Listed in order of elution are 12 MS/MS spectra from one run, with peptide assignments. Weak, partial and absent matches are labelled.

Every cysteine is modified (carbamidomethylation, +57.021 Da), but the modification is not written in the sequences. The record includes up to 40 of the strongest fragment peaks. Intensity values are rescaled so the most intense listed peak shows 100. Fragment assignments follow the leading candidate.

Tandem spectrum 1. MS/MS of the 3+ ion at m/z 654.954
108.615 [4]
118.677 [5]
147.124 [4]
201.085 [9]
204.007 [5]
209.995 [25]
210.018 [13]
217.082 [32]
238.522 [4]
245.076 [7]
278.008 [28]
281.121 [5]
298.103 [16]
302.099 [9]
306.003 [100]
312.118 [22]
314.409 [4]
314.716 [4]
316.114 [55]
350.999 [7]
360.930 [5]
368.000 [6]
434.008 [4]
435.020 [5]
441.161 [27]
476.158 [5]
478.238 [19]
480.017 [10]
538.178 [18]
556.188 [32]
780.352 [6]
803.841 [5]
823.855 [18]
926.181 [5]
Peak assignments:
| m/z | ion |
|---|---|
| 217.082 | b2 |
| 478.238 | y8^2+ |
| 780.352 | y14^2+ |
| 823.855 | y15^2+ |
Possible identities:
1) TDVSTDGDTDHRDLGSDR with an M+1 precursor: weak
Measured neutral mass: 1961.840 Da (M+1 peak)

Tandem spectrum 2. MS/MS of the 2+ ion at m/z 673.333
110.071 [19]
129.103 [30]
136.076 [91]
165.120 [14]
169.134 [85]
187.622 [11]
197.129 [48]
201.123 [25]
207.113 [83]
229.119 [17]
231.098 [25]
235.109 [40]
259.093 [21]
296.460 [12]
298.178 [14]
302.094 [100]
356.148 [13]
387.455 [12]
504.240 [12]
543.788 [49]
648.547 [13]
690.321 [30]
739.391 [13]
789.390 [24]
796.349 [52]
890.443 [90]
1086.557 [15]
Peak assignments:
| m/z | ion |
|---|---|
| 129.103 | y1-H2O |
| 231.098 | a2 |
| 259.093 | b2 |
| 356.148 | b3 |
| 543.788 | y10^2+ |
| 690.321 | y6 |
| 789.390 | y7 |
| 890.443 | y8 |
| 1086.557 | y10 |
Possible identities:
1) EEPVTVVEEGEK with an M+1 precursor: strong
PTMs: none; Measured neutral mass: 1344.651 Da (M+1 peak)

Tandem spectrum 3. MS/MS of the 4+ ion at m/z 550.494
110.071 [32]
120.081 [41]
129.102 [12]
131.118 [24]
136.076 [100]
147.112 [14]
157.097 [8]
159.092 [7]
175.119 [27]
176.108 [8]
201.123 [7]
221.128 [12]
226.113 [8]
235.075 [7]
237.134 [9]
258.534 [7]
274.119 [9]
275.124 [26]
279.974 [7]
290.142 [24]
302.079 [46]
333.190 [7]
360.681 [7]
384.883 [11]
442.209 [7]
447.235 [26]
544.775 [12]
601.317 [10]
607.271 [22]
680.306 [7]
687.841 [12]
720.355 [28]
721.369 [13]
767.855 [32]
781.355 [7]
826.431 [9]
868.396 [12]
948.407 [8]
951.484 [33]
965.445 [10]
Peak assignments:
| m/z | ion |
|---|---|
| 110.071 | immonium H |
| 120.081 | immonium F |
| 129.102 | y1-H2O |
| 136.076 | immonium Y |
| 147.112 | y1 |
| 159.092 | immonium W |
| 235.075 | int(M[Oxidation]S) |
| 275.124 | b2 |
| 333.190 | y2 |
| 360.681 | b6^2+ |
| 442.209 | b7^2+ |
| 447.235 | y4 |
| 607.271 | b5 |
| 720.355 | b6 |
| 781.355 | y7 |
| 868.396 | y8 |
| 965.445 | y9 |
Possible identities:
1) HHGFQLYM[Oxidation]SDPSGNYGGWK with an M+2 precursor: very strong
PTMs: oxidation on M8; From protein: Proteasome subunit alpha type-4-A (PAC1, O81148); Organism: Arabidopsis thaliana; Measured neutral mass: 2197.947 Da (M+2 peak)

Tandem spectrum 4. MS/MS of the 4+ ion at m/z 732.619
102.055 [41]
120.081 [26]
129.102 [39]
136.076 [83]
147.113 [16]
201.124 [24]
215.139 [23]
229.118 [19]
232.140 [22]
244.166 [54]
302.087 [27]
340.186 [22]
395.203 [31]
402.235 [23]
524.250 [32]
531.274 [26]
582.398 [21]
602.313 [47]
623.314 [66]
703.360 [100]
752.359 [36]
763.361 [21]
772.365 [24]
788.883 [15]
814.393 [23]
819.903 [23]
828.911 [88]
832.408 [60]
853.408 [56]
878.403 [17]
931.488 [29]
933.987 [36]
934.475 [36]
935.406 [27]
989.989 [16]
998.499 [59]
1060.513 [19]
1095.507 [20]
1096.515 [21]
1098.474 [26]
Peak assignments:
| m/z | ion |
|---|---|
| 102.055 | a1 |
| 129.102 | y1-H2O |
| 147.113 | y1 |
| 201.124 | int(DL-CO) |
| 215.139 | a2 |
| 229.118 | int(DL) |
| 244.166 | y2 |
| 340.186 | int(PIE) |
| 402.235 | y4 |
| 531.274 | y5 |
| 602.313 | y6 |
| 703.360 | y7 |
| 752.359 | y20^3+ |
| 763.361 | b13-H2O^2+ |
| 772.365 | b13^2+ |
| 814.393 | y8-H2O |
| 819.903 | b14-H2O^2+ |
| 828.911 | b14^2+ |
| 832.408 | y8 |
| 931.488 | y9 |
| 933.987 | b16^2+ |
| 934.475 | y17^2+ |
| 989.989 | b17-NH3^2+ |
| 998.499 | b17^2+ |
| 1060.513 | y10 |
Possible identities:
1) EIATEKEEENRVDLPIEVETAESAPK with an M+1 precursor: very strong
PTMs: none; Measured neutral mass: 2926.447 Da (M+1 peak)

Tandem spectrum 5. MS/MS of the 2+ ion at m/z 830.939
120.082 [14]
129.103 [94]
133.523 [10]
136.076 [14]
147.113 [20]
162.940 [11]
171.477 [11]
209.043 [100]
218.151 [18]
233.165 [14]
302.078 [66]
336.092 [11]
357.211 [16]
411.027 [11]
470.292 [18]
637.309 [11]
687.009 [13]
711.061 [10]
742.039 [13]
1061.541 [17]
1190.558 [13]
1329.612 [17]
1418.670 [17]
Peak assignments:
| m/z | ion |
|---|---|
| 129.103 | y1-H2O |
| 147.113 | y1 |
| 218.151 | y2 |
| 357.211 | b3 |
| 470.292 | b4 |
| 1061.541 | y9 |
| 1190.558 | y10 |
| 1329.612 | b11 |
| 1418.670 | y12 |
Possible identities:
1) KLDIEIEETEEIAK with an M+1 precursor: strong
PTMs: none; Measured neutral mass: 1659.863 Da (M+1 peak)

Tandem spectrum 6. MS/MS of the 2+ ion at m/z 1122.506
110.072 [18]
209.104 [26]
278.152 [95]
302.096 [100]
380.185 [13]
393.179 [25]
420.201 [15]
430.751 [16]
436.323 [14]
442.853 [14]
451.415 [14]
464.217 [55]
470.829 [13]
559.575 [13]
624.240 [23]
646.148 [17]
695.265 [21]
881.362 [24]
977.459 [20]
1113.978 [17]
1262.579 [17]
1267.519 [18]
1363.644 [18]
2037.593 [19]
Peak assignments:
| m/z | ion |
|---|---|
| 110.072 | immonium H |
| 209.104 | b2 |
| 278.152 | y2 |
| 302.096 | int(N[Deamidated]GE) |
| 393.179 | y3 |
| 464.217 | y4 |
| 624.240 | b6 |
| 695.265 | b7 |
| 881.362 | b8 |
| 977.459 | y10 |
| 1113.978 | prec-NH3^2+ |
| 1267.519 | b12 |
| 1363.644 | y14 |
Possible identities:
1) HAN[Deamidated]GENAWTGIDGNTGAIADMK: moderate
2) HANGEN[Deamidated]AWTGIDGNTGAIADMK: very weak
The doubt is over which residue is modified.
Measured neutral mass: 2242.997 Da

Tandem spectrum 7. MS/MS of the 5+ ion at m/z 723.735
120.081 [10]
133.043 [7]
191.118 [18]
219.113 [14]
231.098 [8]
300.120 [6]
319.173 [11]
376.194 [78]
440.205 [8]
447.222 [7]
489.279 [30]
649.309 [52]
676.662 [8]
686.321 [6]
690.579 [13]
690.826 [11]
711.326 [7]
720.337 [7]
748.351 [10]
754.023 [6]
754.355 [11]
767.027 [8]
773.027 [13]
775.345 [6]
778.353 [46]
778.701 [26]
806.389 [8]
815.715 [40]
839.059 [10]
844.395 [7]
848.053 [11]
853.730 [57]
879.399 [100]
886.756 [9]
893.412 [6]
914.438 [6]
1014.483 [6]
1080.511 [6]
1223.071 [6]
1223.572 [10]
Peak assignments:
| m/z | ion |
|---|---|
| 120.081 | immonium F |
| 133.043 | immonium C(cam) |
| 191.118 | a2 |
| 219.113 | b2 |
| 231.098 | int(TE) |
| 319.173 | y3 |
| 376.194 | y4 |
| 440.205 | y8^2+ |
| 489.279 | y5 |
| 649.309 | y6 |
| 778.353 | y7 |
| 879.399 | y8 |
Possible identities:
1) AFFDVHEQEGSHPGGIHLEM[Oxidation]TGQNVTECIGGSR with an M+2 precursor: moderate
Measured neutral mass: 3613.639 Da (M+2 peak)

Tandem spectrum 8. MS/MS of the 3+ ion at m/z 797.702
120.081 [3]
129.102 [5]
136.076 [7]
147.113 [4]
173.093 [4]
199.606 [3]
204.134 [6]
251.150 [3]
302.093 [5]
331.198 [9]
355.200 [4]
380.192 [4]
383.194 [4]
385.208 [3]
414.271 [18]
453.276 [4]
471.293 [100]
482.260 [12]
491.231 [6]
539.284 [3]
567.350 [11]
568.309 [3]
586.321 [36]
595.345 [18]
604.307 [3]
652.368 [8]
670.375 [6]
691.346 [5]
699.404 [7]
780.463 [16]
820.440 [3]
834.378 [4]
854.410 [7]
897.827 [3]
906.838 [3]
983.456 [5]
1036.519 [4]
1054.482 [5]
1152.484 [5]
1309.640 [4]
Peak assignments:
| m/z | ion |
|---|---|
| 120.081 | immonium F |
| 129.102 | y1-H2O |
| 136.076 | immonium Y |
| 147.113 | y1 |
| 331.198 | y3 |
| 491.231 | y4 |
| 604.307 | y5 |
| 691.346 | y6 |
| 854.410 | y7 |
| 983.456 | y8 |
| 1054.482 | y9 |
| 1152.484 | b10 |
Possible identities:
1) KFLDGEEMSDLAAEYSICPSK with an M+1 precursor: strong
PTMs: only the fixed ones; Measured neutral mass: 2390.084 Da (M+1 peak)

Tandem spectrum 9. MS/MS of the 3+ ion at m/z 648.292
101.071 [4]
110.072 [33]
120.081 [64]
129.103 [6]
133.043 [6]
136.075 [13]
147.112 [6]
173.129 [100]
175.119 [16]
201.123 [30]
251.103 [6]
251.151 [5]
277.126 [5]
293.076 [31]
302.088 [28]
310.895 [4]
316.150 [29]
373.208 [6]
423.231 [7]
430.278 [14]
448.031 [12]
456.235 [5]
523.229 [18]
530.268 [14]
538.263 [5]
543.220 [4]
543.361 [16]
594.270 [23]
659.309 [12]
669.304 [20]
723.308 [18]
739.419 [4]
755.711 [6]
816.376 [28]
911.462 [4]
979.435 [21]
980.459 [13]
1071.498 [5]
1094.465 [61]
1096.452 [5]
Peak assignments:
| m/z | ion |
|---|---|
| 110.072 | immonium H |
| 120.081 | immonium F |
| 133.043 | immonium C(cam) |
| 175.119 | y1 |
| 456.235 | b8^2+ |
| 523.229 | y4 |
| 530.268 | y5-CH4SO |
| 594.270 | y5 |
| 659.309 | y6-CH4SO |
| 723.308 | y6 |
| 739.419 | b6 |
| 911.462 | b8 |
| 1071.498 | b9 |
Possible identities:
1) ILHIDFGDCFEASM[Oxidation]NR with an M+2 precursor: strong
PTMs: oxidation on M14; Measured neutral mass: 1941.854 Da (M+2 peak)

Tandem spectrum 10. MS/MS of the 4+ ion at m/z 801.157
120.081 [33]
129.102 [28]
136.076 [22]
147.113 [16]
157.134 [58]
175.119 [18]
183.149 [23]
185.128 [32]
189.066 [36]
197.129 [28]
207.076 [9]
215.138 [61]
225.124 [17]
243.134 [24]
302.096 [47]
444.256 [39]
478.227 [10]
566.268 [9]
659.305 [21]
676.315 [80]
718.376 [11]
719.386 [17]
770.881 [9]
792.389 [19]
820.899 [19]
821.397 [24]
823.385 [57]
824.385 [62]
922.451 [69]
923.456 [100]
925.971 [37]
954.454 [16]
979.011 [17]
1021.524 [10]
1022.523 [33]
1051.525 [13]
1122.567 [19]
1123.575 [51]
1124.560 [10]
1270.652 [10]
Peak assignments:
| m/z | ion |
|---|---|
| 120.081 | immonium F |
| 129.102 | y1-H2O |
| 136.076 | immonium Y |
| 147.113 | y1 |
| 157.134 | a2 |
| 185.128 | b2 |
| 478.227 | int(ADKY) |
| 566.268 | b10^2+ |
| 792.389 | y6 |
| 922.451 | y17^2+ |
| 979.011 | y18^2+ |
| 1051.525 | y9 |
Possible identities:
1) ALADKYPEENLLLVTHGEGVGTTFSTFYK with an M+1 precursor: weak
2) ALADKYPEEN[Deamidated]LLLVTHGEGVGTTFSTFYK: very weak
Deamidation and a 13C precursor both add about 1 Da.
Measured neutral mass: 3200.599 Da (M+1 peak)

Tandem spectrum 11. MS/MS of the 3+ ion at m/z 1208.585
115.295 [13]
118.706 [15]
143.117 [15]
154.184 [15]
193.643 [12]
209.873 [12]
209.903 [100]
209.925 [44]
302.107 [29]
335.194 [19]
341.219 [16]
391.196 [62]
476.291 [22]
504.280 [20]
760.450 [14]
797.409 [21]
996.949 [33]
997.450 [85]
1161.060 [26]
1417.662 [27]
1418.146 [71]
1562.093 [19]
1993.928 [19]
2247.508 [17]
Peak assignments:
| m/z | ion |
|---|---|
| 143.117 | a2 |
| 335.194 | y3 |
| 341.219 | b4 |
| 391.196 | int(IGYG) |
| 476.291 | a5 |
| 504.280 | b5 |
| 797.409 | y7 |
| 996.949 | y17^2+ |
| 997.450 | y17^2+ isotope |
| 1418.146 | y25^2+ |
Possible identities:
1) VAIGYGINPSDEN[Deamidated]SVIPEM[Oxidation]IHTVCPDFSLDTSK with an M+1 precursor: very weak
2) VAIGYGINPSDENSVIPEM[Oxidation]IHTVCPDFSLDTSK with an M+2 precursor: very weak
Deamidation and a 13C precursor both add about 1 Da.
Measured neutral mass: 3622.733 Da (M+1 peak)

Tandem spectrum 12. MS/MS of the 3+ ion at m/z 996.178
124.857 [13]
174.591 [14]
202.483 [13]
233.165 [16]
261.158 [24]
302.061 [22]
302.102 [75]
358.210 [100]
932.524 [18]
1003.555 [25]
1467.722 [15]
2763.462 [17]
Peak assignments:
| m/z | ion |
|---|---|
| 233.165 | a2 |
| 261.158 | b2 |
| 358.210 | y3 |
| 932.524 | y8 |
| 1003.555 | y9 |
| 1467.722 | b13 |
Possible identities:
1) LFYDGELVASKEDTDSVLASLNFLPNK with an M+1 precursor: weak
Measured neutral mass: 2985.512 Da (M+1 peak)

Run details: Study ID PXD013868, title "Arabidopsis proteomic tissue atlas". The sample originates from Arabidopsis thaliana. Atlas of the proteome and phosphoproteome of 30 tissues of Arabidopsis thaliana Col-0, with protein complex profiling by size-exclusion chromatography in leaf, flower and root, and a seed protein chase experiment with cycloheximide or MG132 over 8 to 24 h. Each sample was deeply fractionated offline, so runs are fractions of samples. Recorded for this sample: strain: Columbia-0; genotype: wild type. Protein digestion was performed with trypsin. Instrument: Q Exactive HF (fragmentation by HCD).